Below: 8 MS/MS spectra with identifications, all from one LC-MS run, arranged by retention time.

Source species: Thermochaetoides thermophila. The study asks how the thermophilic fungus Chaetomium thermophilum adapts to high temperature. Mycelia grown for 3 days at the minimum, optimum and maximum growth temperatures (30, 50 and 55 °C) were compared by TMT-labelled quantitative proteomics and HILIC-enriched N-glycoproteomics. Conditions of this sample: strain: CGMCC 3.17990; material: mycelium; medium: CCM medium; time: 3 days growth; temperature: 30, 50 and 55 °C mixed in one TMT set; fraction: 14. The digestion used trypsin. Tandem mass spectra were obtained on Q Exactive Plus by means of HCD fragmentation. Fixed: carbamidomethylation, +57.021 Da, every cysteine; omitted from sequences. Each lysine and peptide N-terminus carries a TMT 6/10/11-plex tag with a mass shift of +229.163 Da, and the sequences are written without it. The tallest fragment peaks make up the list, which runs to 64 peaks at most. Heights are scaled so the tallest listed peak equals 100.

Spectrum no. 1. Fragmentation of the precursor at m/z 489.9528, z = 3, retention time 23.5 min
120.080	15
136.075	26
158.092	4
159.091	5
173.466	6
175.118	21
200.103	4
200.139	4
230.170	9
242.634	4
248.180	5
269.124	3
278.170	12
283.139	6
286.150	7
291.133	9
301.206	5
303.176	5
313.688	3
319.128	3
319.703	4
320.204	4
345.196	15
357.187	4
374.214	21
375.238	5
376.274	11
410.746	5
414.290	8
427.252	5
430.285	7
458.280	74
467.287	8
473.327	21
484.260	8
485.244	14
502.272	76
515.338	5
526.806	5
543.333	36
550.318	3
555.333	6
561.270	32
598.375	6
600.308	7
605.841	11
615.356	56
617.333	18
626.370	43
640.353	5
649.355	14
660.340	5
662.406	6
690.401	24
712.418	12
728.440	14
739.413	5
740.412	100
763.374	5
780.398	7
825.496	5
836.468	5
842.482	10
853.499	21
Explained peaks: 158.09 -> y1-NH3 | 175.12 -> y1 | 200.10 -> int(QA) | 230.17 -> tag ion | 283.14 -> int(PAN) | 286.15 -> y2-NH3 | 303.18 -> y2 | 345.20 -> b1 | 357.19 -> y3-NH3 | 374.21 -> y3 | 430.29 -> a2 | 458.28 -> b2 | 484.26 -> y4-H2O | 485.24 -> y4-NH3 | 502.27 -> y4 | 555.33 -> b3 | 598.38 -> a4 | 615.36 -> y5 | 626.37 -> b4 | 712.42 -> a5 | 728.44 -> y6 | 740.41 -> b5 | 825.50 -> a6 | 836.47 -> b6-NH3 | 842.48 -> y7 | 853.50 -> b6
Candidates: {"DLPANLLQAQR": "99%"}

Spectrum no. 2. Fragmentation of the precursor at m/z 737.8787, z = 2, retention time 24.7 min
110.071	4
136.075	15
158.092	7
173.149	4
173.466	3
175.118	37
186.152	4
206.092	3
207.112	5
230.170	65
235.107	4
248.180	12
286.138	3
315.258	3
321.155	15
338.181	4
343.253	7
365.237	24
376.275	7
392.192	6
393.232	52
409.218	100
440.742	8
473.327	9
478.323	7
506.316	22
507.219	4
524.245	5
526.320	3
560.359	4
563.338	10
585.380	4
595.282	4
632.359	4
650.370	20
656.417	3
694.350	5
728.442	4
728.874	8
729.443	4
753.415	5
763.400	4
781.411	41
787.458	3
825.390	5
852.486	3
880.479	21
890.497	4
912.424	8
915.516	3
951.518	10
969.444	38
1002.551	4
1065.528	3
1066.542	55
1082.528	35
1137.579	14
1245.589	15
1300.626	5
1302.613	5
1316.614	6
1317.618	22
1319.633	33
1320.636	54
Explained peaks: 136.08 -> imm. Y | 158.09 -> y1-NH3 | 175.12 -> y1 | 207.11 -> int(AY-CO) | 230.17 -> tag ion | 235.11 -> int(AY) | 286.14 -> int(VAD) | 321.16 -> y2-NH3 | 338.18 -> y2 | 365.24 -> a1 | 392.19 -> y3-NH3 | 393.23 -> b1 | 409.22 -> y3 | 478.32 -> a2 | 506.32 -> b2 | 507.22 -> y4-NH3 | 524.25 -> y4 | 563.34 -> b3 | 595.28 -> y5 | 632.36 -> b4-H2O | 650.37 -> b4 | 694.35 -> y6 | 728.87 -> prec-H2O^2+ | 753.42 -> a5 | 763.40 -> b5-H2O | 781.41 -> b5 | 825.39 -> y7 | 852.49 -> a6 | 880.48 -> b6 | 912.42 -> y8 | 951.52 -> b7 | 969.44 -> y9 | 1066.54 -> b8 | 1082.53 -> y10 | 1137.58 -> b9
Candidates: {"YIGSMVADAYR": "99%"}

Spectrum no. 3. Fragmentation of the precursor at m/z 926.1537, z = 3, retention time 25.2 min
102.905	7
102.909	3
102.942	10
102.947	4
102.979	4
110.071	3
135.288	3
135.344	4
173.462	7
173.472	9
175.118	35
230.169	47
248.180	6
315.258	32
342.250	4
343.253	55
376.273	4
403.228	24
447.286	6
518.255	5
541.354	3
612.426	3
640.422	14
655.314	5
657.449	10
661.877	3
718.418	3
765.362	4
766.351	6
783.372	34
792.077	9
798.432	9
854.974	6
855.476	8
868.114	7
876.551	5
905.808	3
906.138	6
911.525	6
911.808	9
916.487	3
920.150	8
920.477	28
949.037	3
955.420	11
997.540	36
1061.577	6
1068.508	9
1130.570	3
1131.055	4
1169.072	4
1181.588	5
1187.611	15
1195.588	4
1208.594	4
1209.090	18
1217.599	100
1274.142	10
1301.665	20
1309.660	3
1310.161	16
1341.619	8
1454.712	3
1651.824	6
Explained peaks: 110.07 -> imm. H | 175.12 -> y1 | 230.17 -> tag ion | 315.26 -> a1 | 343.25 -> b1 | 403.23 -> y3 | 447.29 -> b6^2+ | 518.26 -> y4 | 541.35 -> b3 | 612.43 -> a4 | 640.42 -> b4 | 655.31 -> y5 | 661.88 -> b10^2+ | 718.42 -> b11^2+ | 765.36 -> y6-H2O | 766.35 -> y6-NH3 | 783.37 -> y6 | 798.43 -> b12^2+ | 854.97 -> b13^2+ | 855.48 -> b13^2+ isotope | 876.55 -> b6-NH3 | 920.15 -> prec-H2O^3+ | 920.48 -> prec-NH3^3+ | 955.42 -> y8 | 997.54 -> b16^2+ | 1061.58 -> b17^2+ | 1068.51 -> y9 | 1169.07 -> y20^2+ | 1181.59 -> y10 | 1187.61 -> b19^2+ | 1208.59 -> y21-H2O^2+ | 1209.09 -> y21-NH3^2+ | 1217.60 -> y21^2+ | 1301.67 -> b21^2+ | 1341.62 -> y11 | 1454.71 -> y12
Candidates: {"LPTVPRPNMSICILGDQHDIDR": "99%"}

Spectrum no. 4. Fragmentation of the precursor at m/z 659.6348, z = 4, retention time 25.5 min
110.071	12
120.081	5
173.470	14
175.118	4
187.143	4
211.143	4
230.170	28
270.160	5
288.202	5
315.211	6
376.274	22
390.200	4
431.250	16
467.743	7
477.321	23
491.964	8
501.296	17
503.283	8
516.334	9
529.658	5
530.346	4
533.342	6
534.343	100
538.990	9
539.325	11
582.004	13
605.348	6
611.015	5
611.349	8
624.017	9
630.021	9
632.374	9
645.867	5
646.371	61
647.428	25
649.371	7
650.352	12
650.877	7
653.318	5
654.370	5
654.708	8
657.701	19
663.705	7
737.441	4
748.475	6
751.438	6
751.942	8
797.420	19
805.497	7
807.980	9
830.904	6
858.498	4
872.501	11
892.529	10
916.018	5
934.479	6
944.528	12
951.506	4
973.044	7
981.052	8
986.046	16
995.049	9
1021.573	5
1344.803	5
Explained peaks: 110.07 -> imm. H | 120.08 -> imm. F | 211.14 -> int(PL) | 230.17 -> tag ion | 315.21 -> y4-H2O^2+ | 376.27 -> y1 | 390.20 -> b1 | 431.25 -> b6^3+ | 467.74 -> b5^2+ | 477.32 -> y2 | 501.30 -> b8^3+ | 503.28 -> b2 | 516.33 -> y3-H2O | 534.34 -> y3 | 538.99 -> b9^3+ | 539.33 -> b9^3+ isotope | 582.00 -> b10^3+ | 611.02 -> b11^3+ | 611.35 -> b11^3+ isotope | 630.02 -> b12^3+ | 646.37 -> b6^2+ | 647.43 -> y4 | 650.35 -> b3 | 663.71 -> b13^3+ | 748.48 -> y5 | 751.44 -> b8^2+ | 751.94 -> b8^2+ isotope | 797.42 -> b4 | 805.50 -> y6 | 807.98 -> b9^2+ | 872.50 -> b10^2+ | 892.53 -> y7 | 916.02 -> b11^2+ | 934.48 -> b5 | 944.53 -> b12^2+ | 986.05 -> b13-H2O^2+ | 995.05 -> b13^2+ | 1021.57 -> y8
Candidates: {"CIFFHKPLLESGTLGTK": "99%"}

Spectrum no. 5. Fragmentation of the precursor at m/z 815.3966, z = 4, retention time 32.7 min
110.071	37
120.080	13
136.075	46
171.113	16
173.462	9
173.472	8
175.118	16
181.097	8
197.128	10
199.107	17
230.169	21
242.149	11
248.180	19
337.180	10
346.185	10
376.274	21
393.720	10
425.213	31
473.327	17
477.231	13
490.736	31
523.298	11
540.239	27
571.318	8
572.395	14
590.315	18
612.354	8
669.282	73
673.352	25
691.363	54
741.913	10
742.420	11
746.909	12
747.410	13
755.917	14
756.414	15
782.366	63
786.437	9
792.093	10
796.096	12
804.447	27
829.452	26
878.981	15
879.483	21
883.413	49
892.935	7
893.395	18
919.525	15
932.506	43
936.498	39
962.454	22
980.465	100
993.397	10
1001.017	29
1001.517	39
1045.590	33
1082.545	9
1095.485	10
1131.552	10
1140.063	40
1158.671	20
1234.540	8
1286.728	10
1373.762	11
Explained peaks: 110.07 -> imm. H | 120.08 -> imm. F | 136.08 -> imm. Y | 171.11 -> int(PT-CO) | 175.12 -> y1 | 181.10 -> int(PT-H2O) | 199.11 -> int(PT) | 230.17 -> tag ion | 242.15 -> int(IQ) | 425.21 -> y3 | 477.23 -> b2 | 490.74 -> y8^2+ | 540.24 -> y4 | 590.32 -> b3 | 669.28 -> y5 | 673.35 -> b4-H2O | 691.36 -> b4 | 746.91 -> b11-H2O^2+ | 747.41 -> b11-H2O^2+ isotope | 755.92 -> b11^2+ | 756.41 -> b11^2+ isotope | 782.37 -> y6 | 786.44 -> b5-H2O | 804.45 -> b5 | 829.45 -> b12^2+ | 878.98 -> b13^2+ | 879.48 -> b13^2+ isotope | 883.41 -> y7 | 932.51 -> b6 | 936.50 -> b14^2+ | 962.45 -> y8-H2O | 980.47 -> y8 | 1001.02 -> b15^2+ | 1001.52 -> b15^2+ isotope | 1045.59 -> b7 | 1082.55 -> b16^2+ | 1095.49 -> y9 | 1131.55 -> b17-NH3^2+ | 1140.06 -> b17^2+ | 1158.67 -> b8 | 1286.73 -> b9 | 1373.76 -> b10
Candidates: {"SCLTIQLIQSHFVDEYDPTIEDSYR": "99%"}

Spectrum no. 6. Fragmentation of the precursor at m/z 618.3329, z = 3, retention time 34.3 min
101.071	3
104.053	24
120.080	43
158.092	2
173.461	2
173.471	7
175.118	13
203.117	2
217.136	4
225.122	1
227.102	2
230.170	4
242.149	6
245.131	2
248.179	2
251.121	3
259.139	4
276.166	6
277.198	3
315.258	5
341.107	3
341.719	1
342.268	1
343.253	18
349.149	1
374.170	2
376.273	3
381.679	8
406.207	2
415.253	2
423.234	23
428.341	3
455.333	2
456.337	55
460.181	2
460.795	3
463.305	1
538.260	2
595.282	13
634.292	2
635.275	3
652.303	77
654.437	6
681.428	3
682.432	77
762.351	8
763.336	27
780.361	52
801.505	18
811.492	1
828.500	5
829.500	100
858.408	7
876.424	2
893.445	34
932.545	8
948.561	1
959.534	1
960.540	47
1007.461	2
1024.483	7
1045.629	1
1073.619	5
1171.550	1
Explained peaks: 101.07 -> imm. Q | 104.05 -> imm. M | 120.08 -> imm. F | 158.09 -> y1-NH3 | 175.12 -> y1 | 203.12 -> y3-H2O^2+ | 217.14 -> int(ML-CO) | 227.10 -> int(PE) | 230.17 -> tag ion | 242.15 -> int(LQ) | 245.13 -> int(ML) | 259.14 -> y2-NH3 | 276.17 -> y2 | 315.26 -> a1 | 343.25 -> b1 | 374.17 -> int(PEF) | 381.68 -> y7-H2O^2+ | 406.21 -> y3-NH3 | 423.23 -> y3 | 428.34 -> a2 | 456.34 -> b2 | 538.26 -> y4 | 595.28 -> y5 | 634.29 -> y6-H2O | 635.28 -> y6-NH3 | 652.30 -> y6 | 654.44 -> a4 | 682.43 -> b4 | 762.35 -> y7-H2O | 763.34 -> y7-NH3 | 780.36 -> y7 | 801.51 -> a5 | 811.49 -> b5-H2O | 829.50 -> b5 | 876.42 -> y8-NH3 | 893.45 -> y8 | 932.55 -> a6 | 960.54 -> b6 | 1007.46 -> y9-NH3 | 1024.48 -> y9 | 1045.63 -> a7 | 1073.62 -> b7 | 1171.55 -> y10
Candidates: {"IIPEFMLQGGDFTR": "99%"}

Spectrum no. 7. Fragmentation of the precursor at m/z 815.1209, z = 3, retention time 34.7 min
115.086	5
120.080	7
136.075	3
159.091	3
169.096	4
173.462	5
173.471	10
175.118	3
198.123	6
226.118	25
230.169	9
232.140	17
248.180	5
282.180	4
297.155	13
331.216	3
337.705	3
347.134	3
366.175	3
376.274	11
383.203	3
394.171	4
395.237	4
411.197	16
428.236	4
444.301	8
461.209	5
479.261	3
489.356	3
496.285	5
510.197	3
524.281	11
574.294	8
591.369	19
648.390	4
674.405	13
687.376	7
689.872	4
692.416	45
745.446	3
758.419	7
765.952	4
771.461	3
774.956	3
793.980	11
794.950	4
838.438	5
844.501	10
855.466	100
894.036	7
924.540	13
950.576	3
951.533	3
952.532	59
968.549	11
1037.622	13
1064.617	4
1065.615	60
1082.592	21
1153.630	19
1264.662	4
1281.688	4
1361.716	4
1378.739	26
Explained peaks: 120.08 -> imm. F | 136.08 -> imm. Y | 169.10 -> int(PA) | 175.12 -> y1 | 198.12 -> int(PQ-CO) | 226.12 -> int(PQ) | 230.17 -> tag ion | 232.14 -> y2 | 282.18 -> int(LPA) | 297.16 -> int(PQA) | 331.22 -> b1 | 411.20 -> int(PQAN) | 428.24 -> y8^2+ | 444.30 -> b2 | 461.21 -> y4 | 524.28 -> int(PQANL) | 574.29 -> y5 | 591.37 -> b3 | 674.41 -> b4-H2O | 687.38 -> y6 | 689.87 -> y13^2+ | 692.42 -> b4 | 758.42 -> y7 | 771.46 -> b5-H2O | 838.44 -> y8-NH3 | 855.47 -> y8 | 924.54 -> a6 | 952.53 -> b6 | 968.55 -> y9 | 1037.62 -> a7 | 1065.62 -> b7 | 1082.59 -> y10 | 1153.63 -> y11 | 1264.66 -> y12-NH3 | 1281.69 -> y12 | 1361.72 -> y13-NH3 | 1378.74 -> y13
Candidates: {"TLFTPYLPQANLPALLNDGR": "99%"}

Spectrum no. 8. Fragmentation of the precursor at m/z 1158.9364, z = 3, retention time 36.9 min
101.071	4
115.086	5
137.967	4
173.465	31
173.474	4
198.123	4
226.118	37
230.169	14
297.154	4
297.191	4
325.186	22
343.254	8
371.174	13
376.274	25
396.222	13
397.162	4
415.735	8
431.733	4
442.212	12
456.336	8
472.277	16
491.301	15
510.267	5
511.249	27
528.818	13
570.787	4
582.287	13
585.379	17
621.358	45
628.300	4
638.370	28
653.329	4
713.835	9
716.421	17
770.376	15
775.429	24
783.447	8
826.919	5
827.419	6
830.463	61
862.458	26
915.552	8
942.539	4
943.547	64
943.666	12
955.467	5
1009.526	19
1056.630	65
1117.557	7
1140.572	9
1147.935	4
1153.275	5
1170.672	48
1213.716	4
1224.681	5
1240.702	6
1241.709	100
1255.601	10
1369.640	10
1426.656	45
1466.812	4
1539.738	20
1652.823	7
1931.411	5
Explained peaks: 101.07 -> imm. Q | 198.12 -> int(PQ-CO) | 226.12 -> int(PQ) | 230.17 -> tag ion | 297.15 -> int(APQ) | 325.19 -> int(PQV) | 343.25 -> b1 | 376.27 -> y1 | 396.22 -> int(INAP) | 431.73 -> y5^2+ | 456.34 -> b2 | 491.30 -> y2 | 511.25 -> int(PQVAD) | 570.79 -> y7^2+ | 582.29 -> int(PQVADA) | 585.38 -> b3 | 628.30 -> y8^2+ | 638.37 -> y3 | 713.84 -> y10^2+ | 716.42 -> b4 | 770.38 -> y11^2+ | 775.43 -> y4 | 826.92 -> y12^2+ | 827.42 -> y12^2+ isotope | 830.46 -> b5 | 862.46 -> y5 | 915.55 -> a6 | 943.55 -> b6 | 955.47 -> y15^2+ | 1009.53 -> y6 | 1056.63 -> b7 | 1117.56 -> y18^2+ | 1140.57 -> y7 | 1153.28 -> prec-NH3^3+ | 1170.67 -> b8 | 1213.72 -> a9 | 1224.68 -> b9-NH3 | 1241.71 -> b9 | 1255.60 -> y8 | 1369.64 -> y9 | 1426.66 -> y10 | 1466.81 -> b11 | 1539.74 -> y11 | 1652.82 -> y12
Candidates: {"LLEMNLINAPQVADAILGNDMFSHFDK": "99%"}